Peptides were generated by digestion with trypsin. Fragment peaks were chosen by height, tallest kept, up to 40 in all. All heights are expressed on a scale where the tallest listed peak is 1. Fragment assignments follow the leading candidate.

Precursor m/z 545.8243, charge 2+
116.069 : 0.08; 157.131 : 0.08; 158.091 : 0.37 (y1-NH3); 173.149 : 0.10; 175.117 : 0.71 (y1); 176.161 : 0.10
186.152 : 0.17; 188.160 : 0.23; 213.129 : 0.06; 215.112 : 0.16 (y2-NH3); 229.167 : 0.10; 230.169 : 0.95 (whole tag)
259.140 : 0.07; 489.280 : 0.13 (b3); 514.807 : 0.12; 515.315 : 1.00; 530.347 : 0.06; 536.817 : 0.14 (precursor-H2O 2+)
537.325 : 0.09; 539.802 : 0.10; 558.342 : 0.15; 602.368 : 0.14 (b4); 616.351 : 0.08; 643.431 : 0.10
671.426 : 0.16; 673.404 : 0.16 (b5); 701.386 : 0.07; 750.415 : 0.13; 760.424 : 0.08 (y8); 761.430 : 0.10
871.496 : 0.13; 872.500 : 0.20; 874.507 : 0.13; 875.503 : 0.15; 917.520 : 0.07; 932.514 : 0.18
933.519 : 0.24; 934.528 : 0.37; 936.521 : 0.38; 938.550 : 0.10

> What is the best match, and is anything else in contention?
1) [+229.1629]-TSALAVSGR 0.99

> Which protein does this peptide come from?
FACT complex subunit SSRP1 (HaLaN_03943, A0A699YHG2, Haematococcus lacustris), residues 152 to 160.

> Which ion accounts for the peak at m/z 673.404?
m/z 673.404 = b5; the first 5 residues (TSALA), charge 1+.